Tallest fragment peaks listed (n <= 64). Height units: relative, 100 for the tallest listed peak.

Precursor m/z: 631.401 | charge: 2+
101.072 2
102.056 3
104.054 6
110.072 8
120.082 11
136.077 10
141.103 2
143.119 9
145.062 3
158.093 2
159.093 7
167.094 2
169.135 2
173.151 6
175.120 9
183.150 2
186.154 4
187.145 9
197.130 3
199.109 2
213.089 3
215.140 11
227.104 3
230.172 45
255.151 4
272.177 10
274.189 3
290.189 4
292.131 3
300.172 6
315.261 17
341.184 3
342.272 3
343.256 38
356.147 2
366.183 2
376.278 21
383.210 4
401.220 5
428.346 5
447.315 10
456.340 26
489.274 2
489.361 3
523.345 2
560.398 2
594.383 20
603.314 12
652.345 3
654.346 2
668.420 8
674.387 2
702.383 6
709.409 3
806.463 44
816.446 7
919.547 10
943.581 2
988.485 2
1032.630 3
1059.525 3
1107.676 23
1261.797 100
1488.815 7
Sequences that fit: {"[+229.1629]-LIPDFAK[+229.1629]": "90%", "[+229.1629]-IIPDFAK[+229.1629]": "5%"}
Ions assigned for the first candidate: 1261.797 precursor; 230.172 cleaved tag; 806.463 y5; 343.256 b1; 456.340 b2; 376.278 y1; 594.383 y3; 315.261 a1; 120.082 imm(F); 447.315 y2; 919.547 y6; 668.420 b4; 428.346 a2; 709.409 y4

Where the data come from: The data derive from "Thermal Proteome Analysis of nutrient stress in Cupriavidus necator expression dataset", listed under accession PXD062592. The origin of the sample is Cupriavidus necator H16. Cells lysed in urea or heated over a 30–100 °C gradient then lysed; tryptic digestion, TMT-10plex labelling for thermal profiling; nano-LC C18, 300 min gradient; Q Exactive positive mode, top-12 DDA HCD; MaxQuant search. Sample details: strain: H16; material: cells. The digest was prepared with trypsin. Mass spectrometer: Q Exactive. Fragment peaks have been charge-reduced to 1+ wherever their charge could be determined.